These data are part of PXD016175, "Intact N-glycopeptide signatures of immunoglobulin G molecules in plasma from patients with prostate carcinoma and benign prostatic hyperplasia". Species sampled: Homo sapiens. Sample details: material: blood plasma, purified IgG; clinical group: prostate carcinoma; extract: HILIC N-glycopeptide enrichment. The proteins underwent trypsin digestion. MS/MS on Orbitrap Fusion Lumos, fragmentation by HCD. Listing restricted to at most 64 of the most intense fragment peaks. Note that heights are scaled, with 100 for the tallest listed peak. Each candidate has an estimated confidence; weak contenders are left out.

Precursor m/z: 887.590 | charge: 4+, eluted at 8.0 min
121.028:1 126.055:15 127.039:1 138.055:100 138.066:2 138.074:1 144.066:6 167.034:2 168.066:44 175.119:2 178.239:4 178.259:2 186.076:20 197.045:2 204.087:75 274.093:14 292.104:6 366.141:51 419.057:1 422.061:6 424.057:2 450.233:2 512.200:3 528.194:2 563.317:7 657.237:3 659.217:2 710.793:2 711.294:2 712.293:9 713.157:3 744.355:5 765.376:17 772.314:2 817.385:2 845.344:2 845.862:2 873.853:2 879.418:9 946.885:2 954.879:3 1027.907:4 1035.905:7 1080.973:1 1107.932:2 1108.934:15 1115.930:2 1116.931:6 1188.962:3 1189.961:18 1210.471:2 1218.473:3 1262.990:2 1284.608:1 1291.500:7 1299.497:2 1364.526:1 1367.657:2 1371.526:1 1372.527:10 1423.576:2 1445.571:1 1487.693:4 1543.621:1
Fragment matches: none
Likeliest peptide: unidentified